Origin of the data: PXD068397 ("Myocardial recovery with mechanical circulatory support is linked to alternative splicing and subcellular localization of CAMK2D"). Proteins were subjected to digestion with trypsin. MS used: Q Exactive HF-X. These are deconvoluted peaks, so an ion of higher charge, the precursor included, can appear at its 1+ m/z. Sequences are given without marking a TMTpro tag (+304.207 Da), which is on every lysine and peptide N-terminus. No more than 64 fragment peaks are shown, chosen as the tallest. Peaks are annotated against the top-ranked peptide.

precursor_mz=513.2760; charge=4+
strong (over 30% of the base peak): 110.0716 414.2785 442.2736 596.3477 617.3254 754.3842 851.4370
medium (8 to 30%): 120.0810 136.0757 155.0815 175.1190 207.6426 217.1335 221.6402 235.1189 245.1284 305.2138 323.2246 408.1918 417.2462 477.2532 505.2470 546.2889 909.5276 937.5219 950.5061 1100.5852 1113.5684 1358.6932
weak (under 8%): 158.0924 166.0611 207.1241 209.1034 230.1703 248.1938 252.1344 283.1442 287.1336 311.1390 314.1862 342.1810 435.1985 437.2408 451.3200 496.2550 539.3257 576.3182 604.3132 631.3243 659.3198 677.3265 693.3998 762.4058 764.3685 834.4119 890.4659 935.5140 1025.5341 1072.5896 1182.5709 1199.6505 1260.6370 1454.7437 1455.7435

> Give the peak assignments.
immonium H: 110.07
immonium F: 120.08
immonium Y: 136.08
internal-PG: 155.08
y1-NH3: 158.09
y1: 175.12
internal-PH-CO: 207.12
internal-HA: 209.10
internal-PF-CO: 217.13
b1^2: 221.64
internal-PH: 235.12
internal-PF: 245.13
y6^3: 252.13
internal-FY-CO: 283.14
y2-NH3: 287.13
cleaved tag: 305.21
internal-FY: 311.14
internal-PPF: 342.18
internal-PFY: 408.19
a1: 414.28
y3: 417.25
internal-PHAE: 435.20
b1: 442.27
internal-PGPPF: 496.26
internal-PPFY: 505.25
b2: 539.33
y4: 546.29
b3: 596.35
internal-PPFYV: 604.31
y5: 617.33
internal-PGPPFY: 659.32
internal-PHAEIE: 677.33
b4: 693.40
y6: 754.38
y7-NH3: 834.41
y7: 851.44
a6: 909.53
b6: 937.52
y8: 950.51
a7: 1072.59
b7: 1100.59
y9: 1113.57
b8: 1199.65
y10: 1260.64
y12: 1454.74
y12 isotope: 1455.74

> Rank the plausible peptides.
HPGPPFYVPHAEIER
How sure: 99%

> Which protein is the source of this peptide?
Thiopurine S-methyltransferase (TPMT, P51580), residues 192 to 206.

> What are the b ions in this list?
b1, b2, b3, b4, b6, b7 and b8.

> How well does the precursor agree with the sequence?
Calculation gives m/z 513.2762, hence an error of -0.4 ppm.